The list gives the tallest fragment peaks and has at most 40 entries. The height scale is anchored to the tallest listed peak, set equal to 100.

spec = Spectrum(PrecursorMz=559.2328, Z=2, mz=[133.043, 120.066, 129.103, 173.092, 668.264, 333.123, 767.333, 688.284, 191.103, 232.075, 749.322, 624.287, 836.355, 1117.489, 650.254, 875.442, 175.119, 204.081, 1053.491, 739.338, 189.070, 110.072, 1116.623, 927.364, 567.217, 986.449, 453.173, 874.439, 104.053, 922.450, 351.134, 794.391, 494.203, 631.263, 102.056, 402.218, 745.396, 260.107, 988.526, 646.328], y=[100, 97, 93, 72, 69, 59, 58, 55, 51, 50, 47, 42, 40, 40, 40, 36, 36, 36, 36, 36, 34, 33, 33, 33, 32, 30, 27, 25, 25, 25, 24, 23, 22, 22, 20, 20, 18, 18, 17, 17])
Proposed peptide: DAEHNTVC(cam)AT (prob. 99%)
Chemical formula: C43H68N14O19S
Intensity explained: 57%
Bonds covered: 6 of 9
From protein: Protein SON (Son, Q9QX47)
Position in protein: 1573-1582
Species: Mus musculus
Specificity: one end was not made by the enzyme
Order taken from the database: D1-H4
Peak annotations: y1 120.066, y2 191.103, y3 351.134, b4 453.173, b5 567.217, b6 668.264, b7 767.333, b8 927.364, y1-H2O 102.056, y2-H2O 173.092, y3-H2O 333.123, b6-H2O 650.254, b7-H2O 749.322, a7 739.338, internal C(cam)A-CO 204.081, internal C(cam)A 232.075, internal VC(cam) 260.107, immonium H 110.072, immonium C(cam) 133.043

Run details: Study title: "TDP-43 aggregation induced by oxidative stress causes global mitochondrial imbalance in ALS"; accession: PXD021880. The analysed material came from Mus musculus. Protease: trypsin. Spectrometer: Q Exactive HF. Fragments with a clear isotope pattern were recalculated as singly charged ions.